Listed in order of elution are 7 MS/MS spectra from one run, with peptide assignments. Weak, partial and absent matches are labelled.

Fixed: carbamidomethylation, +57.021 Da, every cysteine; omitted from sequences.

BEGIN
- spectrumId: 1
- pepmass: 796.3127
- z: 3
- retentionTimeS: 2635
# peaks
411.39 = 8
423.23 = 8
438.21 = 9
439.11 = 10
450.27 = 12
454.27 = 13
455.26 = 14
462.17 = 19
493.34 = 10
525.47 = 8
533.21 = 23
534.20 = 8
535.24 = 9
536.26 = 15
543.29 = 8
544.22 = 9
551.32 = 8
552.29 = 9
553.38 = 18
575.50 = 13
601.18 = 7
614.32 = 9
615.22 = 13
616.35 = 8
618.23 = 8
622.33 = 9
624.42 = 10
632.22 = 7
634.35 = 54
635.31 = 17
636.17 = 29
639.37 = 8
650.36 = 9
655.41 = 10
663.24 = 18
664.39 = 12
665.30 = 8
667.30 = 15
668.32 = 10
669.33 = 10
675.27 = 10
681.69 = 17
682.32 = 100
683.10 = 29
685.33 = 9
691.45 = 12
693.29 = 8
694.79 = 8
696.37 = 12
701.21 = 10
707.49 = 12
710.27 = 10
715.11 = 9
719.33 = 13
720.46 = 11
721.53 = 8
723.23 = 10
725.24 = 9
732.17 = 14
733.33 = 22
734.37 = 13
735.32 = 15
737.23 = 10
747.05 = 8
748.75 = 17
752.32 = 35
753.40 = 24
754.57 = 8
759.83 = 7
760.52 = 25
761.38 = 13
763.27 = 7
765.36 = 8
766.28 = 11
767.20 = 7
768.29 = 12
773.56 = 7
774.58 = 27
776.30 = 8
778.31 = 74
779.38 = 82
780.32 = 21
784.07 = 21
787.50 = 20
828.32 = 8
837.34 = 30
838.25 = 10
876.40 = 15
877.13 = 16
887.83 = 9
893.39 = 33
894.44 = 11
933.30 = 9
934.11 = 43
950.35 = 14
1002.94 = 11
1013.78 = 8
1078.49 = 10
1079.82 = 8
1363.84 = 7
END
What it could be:
1. SSDCGEGQECQAGQCVTASAER - confident, 99%
Fragment ions: 634.35 (y6); 893.39 (y8); 636.17 (b6); 533.21 (y5); 733.33 (y7); 784.07 (y14^2); 462.17 (y4); 635.31 (y6 iso1); 876.40 (y16^2 or y8-NH3); 950.35 (b9); 575.50 (y11^2); 734.37 (y7 iso1); 719.33 (y13^2); 894.44 (y8 iso1); 655.41 (b12^2); 1078.49 (y10); 933.30 (b9-NH3); 534.20 (y5 iso1); 639.37 (y12^2); 618.23 (b6-H2O); 693.29 (b7)

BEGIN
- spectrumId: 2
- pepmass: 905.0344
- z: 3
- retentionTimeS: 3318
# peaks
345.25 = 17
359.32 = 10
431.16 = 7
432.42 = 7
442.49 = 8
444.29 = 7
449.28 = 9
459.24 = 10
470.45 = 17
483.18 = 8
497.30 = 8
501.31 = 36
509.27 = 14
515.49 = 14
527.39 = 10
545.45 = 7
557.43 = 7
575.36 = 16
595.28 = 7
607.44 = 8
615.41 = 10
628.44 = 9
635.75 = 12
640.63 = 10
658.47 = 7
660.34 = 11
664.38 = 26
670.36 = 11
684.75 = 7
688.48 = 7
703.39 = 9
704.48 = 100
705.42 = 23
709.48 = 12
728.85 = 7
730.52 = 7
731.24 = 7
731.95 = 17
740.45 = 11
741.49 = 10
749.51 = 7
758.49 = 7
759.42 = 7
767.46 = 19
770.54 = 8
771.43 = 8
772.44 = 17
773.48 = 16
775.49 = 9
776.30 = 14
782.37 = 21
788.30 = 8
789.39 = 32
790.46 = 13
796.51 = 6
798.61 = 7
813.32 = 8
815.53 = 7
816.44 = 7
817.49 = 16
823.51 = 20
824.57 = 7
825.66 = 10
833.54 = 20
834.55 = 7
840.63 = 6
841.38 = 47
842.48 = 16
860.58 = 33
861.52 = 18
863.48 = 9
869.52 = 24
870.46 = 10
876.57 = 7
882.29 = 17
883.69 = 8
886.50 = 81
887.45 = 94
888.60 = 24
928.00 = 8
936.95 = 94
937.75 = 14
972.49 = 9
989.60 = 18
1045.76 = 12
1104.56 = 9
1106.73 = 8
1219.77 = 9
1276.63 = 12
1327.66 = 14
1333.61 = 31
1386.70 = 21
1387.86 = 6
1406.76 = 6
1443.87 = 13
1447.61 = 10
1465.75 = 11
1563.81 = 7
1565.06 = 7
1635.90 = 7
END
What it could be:
1. PGSGANGQTAPGDFEGPQYDCGTGGCR - probable, 90%
Fragment ions: 936.95 (y17^2); 841.38 (b10); 664.38 (y12^2); 1386.70 (b15); 767.46 (y7); 882.29 (y8); 842.48 (b10 iso1); 1327.66 (y12); 635.75 (y11^2); 972.49 (y18^2); 449.28 (y4); 607.44 (y6); 770.54 (b9); 728.85 (y13^2); 431.16 (y4-H2O); 684.75 (b15-H2O^2); 1387.86 (b15 iso1)

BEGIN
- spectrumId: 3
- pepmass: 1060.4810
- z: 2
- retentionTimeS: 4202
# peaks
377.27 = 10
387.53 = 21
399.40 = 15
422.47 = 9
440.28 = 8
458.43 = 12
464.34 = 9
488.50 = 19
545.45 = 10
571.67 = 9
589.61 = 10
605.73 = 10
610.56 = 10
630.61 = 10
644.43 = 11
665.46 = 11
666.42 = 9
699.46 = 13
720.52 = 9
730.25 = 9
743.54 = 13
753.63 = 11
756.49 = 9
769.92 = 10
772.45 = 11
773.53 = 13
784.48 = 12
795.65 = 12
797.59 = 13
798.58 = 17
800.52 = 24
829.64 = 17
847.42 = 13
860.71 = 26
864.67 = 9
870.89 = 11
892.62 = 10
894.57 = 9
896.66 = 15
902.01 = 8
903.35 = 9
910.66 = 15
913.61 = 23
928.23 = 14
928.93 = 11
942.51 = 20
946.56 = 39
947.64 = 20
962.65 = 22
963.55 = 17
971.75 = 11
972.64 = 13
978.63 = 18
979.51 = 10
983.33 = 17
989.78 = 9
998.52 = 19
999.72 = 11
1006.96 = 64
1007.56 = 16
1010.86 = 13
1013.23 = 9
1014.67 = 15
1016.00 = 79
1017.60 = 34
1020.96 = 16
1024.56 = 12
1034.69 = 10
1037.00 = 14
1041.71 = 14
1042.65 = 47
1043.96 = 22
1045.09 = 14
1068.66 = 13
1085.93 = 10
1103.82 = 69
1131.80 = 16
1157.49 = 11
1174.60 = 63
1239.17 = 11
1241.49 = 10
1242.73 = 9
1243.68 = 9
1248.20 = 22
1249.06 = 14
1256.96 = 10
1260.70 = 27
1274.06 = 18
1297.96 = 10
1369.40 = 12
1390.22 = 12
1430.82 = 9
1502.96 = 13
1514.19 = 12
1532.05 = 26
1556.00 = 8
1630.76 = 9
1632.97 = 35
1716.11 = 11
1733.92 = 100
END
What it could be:
1. EASSTIEEVANEGGEETPTVA - probable, 90%
Fragment ions: 1733.92 (b17); 1103.82 (y11); 1174.60 (y12); 946.56 (b9); 1632.97 (b16); 1017.60 (b10); 1260.70 (b12); 860.71 (y9); 1532.05 (y15); 387.53 (y4); 947.64 (b9 iso1); 488.50 (y5); 829.64 (b8-H2O); 1131.80 (b11); 847.42 (b8); 458.43 (b5-H2O); 589.61 (b6); 989.78 (y10); 1243.68 (b12-NH3)

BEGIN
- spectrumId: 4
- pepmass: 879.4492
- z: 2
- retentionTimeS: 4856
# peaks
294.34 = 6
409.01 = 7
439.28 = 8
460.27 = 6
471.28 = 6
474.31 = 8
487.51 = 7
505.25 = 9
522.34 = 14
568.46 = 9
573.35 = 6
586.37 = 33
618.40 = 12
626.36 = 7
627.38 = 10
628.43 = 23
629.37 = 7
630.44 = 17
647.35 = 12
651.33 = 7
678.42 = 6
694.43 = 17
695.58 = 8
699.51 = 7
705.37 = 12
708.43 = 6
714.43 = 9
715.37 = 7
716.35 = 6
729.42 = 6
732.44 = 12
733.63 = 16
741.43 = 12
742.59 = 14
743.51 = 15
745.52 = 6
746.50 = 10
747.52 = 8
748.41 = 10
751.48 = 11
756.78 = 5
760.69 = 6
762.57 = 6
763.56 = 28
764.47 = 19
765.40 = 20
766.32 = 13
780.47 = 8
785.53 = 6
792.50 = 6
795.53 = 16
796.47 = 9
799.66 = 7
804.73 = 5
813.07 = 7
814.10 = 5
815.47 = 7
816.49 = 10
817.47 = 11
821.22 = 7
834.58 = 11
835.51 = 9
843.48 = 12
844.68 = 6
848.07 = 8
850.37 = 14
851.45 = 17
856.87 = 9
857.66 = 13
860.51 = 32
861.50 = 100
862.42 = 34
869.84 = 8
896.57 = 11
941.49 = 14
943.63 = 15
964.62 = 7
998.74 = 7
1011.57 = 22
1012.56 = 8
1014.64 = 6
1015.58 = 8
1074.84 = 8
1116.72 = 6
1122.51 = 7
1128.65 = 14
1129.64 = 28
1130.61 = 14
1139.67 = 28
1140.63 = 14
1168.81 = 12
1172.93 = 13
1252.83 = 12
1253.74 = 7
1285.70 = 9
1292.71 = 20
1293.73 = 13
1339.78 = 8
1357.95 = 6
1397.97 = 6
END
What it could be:
1. DANTALTQAEIGLVGER - probable, 90%
Fragment ions: 586.37 (b6); 630.44 (y6); 943.63 (y9); 743.51 (y7); 1128.65 (b11); 1285.70 (y12); 1015.58 (b10); 1339.78 (y13-NH3); 815.47 (b8); 573.35 (y5); 460.27 (y4)

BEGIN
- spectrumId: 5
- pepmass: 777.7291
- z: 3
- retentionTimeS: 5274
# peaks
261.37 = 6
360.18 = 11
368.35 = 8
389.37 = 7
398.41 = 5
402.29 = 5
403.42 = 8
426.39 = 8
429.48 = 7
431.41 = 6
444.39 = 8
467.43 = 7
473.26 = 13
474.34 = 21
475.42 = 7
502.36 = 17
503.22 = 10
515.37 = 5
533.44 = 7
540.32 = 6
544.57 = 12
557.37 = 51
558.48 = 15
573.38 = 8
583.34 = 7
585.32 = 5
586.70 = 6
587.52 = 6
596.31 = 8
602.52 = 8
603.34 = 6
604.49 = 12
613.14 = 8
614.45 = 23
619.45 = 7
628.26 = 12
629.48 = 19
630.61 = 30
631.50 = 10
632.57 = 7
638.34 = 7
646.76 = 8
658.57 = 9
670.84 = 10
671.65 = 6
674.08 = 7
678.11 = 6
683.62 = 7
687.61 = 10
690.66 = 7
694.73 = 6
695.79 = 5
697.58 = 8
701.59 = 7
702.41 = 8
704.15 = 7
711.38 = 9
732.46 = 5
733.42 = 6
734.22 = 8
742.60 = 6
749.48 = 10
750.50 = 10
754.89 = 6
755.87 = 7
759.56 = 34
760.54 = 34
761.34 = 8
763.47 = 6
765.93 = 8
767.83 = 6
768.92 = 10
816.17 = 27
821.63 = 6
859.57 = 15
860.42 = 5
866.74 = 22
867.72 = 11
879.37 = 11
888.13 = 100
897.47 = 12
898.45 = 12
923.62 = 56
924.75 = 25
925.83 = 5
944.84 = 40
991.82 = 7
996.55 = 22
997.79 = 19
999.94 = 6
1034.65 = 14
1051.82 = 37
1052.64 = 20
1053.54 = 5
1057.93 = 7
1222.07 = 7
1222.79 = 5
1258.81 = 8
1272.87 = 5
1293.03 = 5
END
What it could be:
1. LDSQLGSGSVDPLAGLAYQHFR - confident, 99%
Fragment ions: 888.13 (y17^2); 557.37 (b5); 944.84 (y18^2); 1051.82 (y20^2); 816.17 (y15^2); 614.45 (b6); 996.55 (b20-H2O^2); 558.48 (b5 iso1); 859.57 (y16^2); 544.57 (y15^3); 670.84 (b14^2); 750.50 (y5); 596.31 (b6-H2O); 426.39 (b4-H2O); 444.39 (b4); 701.59 (b7); 587.52 (y4); 733.42 (y5-NH3); 821.63 (y6); 540.32 (b5-NH3); 1272.87 (y11); 732.46 (y5-H2O)

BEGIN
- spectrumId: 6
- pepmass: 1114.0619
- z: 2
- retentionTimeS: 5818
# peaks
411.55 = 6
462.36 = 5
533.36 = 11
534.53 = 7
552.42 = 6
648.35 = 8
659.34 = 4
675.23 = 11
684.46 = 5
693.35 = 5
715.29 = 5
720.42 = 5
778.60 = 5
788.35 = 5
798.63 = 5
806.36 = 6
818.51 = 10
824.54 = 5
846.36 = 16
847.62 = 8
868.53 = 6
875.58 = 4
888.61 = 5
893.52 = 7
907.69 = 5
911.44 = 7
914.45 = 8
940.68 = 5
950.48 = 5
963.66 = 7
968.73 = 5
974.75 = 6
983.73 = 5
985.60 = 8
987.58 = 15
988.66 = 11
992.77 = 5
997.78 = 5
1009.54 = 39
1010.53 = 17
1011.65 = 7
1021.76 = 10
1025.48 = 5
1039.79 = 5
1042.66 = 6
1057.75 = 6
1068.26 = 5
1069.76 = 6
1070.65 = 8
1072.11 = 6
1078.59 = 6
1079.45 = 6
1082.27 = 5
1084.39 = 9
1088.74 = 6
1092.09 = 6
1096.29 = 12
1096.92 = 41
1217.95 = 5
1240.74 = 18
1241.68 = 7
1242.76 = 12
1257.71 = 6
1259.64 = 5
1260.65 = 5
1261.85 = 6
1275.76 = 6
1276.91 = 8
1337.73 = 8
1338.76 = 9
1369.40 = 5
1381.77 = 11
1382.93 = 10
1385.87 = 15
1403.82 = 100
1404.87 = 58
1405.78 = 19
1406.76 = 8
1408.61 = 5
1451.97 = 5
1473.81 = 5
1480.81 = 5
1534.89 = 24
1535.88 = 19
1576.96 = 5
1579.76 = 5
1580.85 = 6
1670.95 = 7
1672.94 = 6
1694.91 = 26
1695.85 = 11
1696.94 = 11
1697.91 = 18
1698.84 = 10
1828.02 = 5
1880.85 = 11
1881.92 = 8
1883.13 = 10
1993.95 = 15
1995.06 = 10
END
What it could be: unknown

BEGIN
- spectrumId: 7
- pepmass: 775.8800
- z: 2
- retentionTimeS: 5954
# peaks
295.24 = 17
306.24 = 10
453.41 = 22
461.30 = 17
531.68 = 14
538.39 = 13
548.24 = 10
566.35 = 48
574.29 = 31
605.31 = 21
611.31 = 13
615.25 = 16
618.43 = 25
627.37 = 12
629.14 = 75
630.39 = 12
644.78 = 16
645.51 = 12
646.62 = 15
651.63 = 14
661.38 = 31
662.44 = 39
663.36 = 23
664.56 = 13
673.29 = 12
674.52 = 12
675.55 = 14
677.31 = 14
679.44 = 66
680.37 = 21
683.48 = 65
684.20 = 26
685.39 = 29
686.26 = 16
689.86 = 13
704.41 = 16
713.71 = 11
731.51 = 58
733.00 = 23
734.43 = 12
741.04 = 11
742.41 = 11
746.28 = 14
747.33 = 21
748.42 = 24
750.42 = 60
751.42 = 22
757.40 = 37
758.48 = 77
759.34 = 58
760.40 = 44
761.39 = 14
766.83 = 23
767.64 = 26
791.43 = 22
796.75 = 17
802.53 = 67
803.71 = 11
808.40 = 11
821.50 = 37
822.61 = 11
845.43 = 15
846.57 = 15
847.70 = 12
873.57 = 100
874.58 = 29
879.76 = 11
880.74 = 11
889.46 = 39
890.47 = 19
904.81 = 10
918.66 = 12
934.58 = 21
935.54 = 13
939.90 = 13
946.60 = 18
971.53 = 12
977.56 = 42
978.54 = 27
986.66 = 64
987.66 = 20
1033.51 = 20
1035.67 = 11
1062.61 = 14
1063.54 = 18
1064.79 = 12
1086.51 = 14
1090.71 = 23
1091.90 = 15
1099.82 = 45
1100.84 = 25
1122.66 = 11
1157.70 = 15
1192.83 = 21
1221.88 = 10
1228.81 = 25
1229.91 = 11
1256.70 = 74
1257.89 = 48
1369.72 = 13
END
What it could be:
1. SPFELWEGPGGVLY - confident, 99%
Fragment ions: 1256.70 (b12); 1257.89 (b12 iso1); 977.56 (y9); 662.44 (y7); 889.46 (b7); 574.29 (b5); 978.54 (y9 iso1); 766.83 (prec-H2O^2); 1090.71 (y10); 791.43 (y8); 605.31 (y6); 890.47 (b7 iso1); 295.24 (y2); 461.30 (b4); 1091.90 (y10 iso1); 1369.72 (b13); 742.41 (b6-H2O)

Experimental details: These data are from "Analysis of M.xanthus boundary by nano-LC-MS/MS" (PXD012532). Origin (species): Myxococcus xanthus DK 1622. Colony cells at interaction zone scraped from CTT agar, sonicated in PBS, reduced/alkylated, filter desalted, trypsin in-solution digest, ZipTip C18; nano-LC C18 (Reprosil) 120 min gradient, LTQ Orbitrap Velos Pro, DDA top10 CID. Sample details: strain: DK1622; material: colony cells from interaction zone; medium: CTT agar (1.5%); pairing: wild type with wild type (non-boundary); genotype: wild type. Digested with trypsin. Instrument used: LTQ Orbitrap Velos. Fragmentation used: CID. Fragment m/z values are accurate only to about 0.5.